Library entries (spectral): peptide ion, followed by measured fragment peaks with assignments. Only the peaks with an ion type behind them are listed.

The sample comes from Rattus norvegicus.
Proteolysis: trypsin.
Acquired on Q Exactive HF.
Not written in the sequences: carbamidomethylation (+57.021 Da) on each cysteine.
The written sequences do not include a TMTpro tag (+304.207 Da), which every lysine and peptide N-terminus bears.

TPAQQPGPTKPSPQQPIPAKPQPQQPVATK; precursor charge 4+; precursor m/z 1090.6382
226.119 [10] internal-QP,
305.214 [17] intact tag,
354.177 [17] internal-QQP,
406.262 [57] b1,
451.320 [15] y1,
552.367 [20] y2,
574.352 [12] b3,
601.399 [19] internal-PAK,
623.405 [28] y3,
702.411 [27] b4,
785.484 [19] internal-PGPTK,
811.536 [14] internal-PIPAK,
819.526 [100] y5,
826.511 [15] internal-PAKPQ,
830.469 [70] b5,
930.557 [9] y6-NH3,
947.584 [11] y6,
984.542 [10] b7,
1172.696 [84] y8,
1380.782 [8] y10-NH3,
1397.808 [69] y10,
1586.951 [10] a10,
1596.931 [12] b10-H2O,
1614.946 [94] b10,
1799.029 [39] b12,
1830.109 [15] y11,
2024.138 [17] b14,
2318.375 [10] y16-H2O,
3541.002 [42] b25
P(correct): 99%

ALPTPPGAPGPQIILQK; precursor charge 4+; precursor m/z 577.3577
155.081 [6] internal-PG,
226.119 [18] internal-PQ,
252.134 [8] internal-PPG,
283.140 [5] internal-GPQ,
305.214 [9] intact tag,
323.171 [14] internal-PPGA,
339.202 [4] internal-PQI,
348.257 [6] a1,
376.251 [37] b1,
380.193 [39] internal-PGPQ,
451.320 [59] y1,
461.341 [6] a2,
477.245 [18] internal-PPGAPG,
489.335 [100] b2,
493.277 [23] internal-PGPQI,
561.371 [6] y2-H2O,
562.351 [29] y2-NH3,
579.378 [65] y2,
586.388 [7] b3,
606.361 [12] internal-PGPQII,
659.441 [15] a4,
669.425 [35] b4-H2O,
687.436 [98] b4,
692.462 [68] y3,
766.478 [4] b5-H2O,
805.546 [25] y4,
918.630 [6] y5,
920.551 [4] b7-H2O,
991.589 [23] b8-H2O,
1009.600 [25] b8,
1143.743 [4] y7,
1145.664 [17] b10-H2O,
1297.816 [22] y9,
1522.928 [7] y12,
1619.980 [10] y13
P(correct): 99%

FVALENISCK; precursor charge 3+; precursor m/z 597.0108
120.081 [32] imm(F),
226.082 [6] internal-EN-H2O,
243.134 [6] internal-LE,
244.093 [5] internal-EN,
305.215 [21] intact tag,
424.289 [4] a1,
451.320 [62] y1,
452.283 [20] b1,
551.352 [32] b2,
611.349 [37] y2,
622.389 [100] b3,
680.373 [4] y3-H2O,
698.382 [68] y3,
735.473 [55] b4,
864.517 [11] b5,
978.562 [8] b6
P(correct): 99%

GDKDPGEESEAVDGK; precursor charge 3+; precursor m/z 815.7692
305.214 [6] intact tag,
451.320 [5] y1,
477.263 [9] b2,
508.341 [32] y2,
548.336 [2] internal-DK,
623.368 [24] y3,
722.437 [13] y4,
793.474 [14] y5,
922.516 [5] y6,
1009.548 [9] y7,
1024.591 [100] b4,
1120.578 [3] y8-H2O,
1138.590 [5] y8,
1178.666 [3] b6,
1307.708 [11] b7,
1403.700 [4] y11-H2O,
1408.756 [3] a8,
1421.708 [46] y11,
1436.751 [15] b8,
1523.783 [8] b9,
1624.831 [5] a10,
1634.813 [4] b10-H2O,
1652.825 [26] b10,
1695.867 [3] a11,
1723.862 [27] b11,
1822.930 [11] b12,
1937.957 [18] b13,
1969.038 [7] y13
P(correct): 99%

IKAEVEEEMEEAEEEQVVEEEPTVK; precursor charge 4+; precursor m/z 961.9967
229.118 [6] internal-EV,
241.082 [11] internal-EE-H2O,
259.093 [16] internal-EE,
305.215 [6] intact tag,
451.320 [37] y1,
550.389 [14] y2,
651.437 [9] y3,
748.490 [100] y4,
859.522 [6] y5-H2O,
877.533 [11] y5,
1006.575 [9] y6,
1050.681 [6] b4,
1135.617 [10] y7,
1149.750 [12] b5,
1234.690 [8] y8,
1278.793 [13] b6,
1407.834 [19] b7,
1536.879 [68] b8,
1667.919 [51] b9,
1796.961 [70] b10,
1898.009 [6] a11,
1907.993 [6] b11-H2O,
1926.004 [93] b11,
1979.029 [5] b12-H2O,
1997.041 [61] b12,
2108.069 [6] b13-H2O,
2126.083 [64] b13,
2255.127 [39] b14,
2366.156 [5] b15-H2O,
2384.168 [38] b15,
2494.215 [6] b16-H2O,
2512.229 [28] b16
P(correct): 99%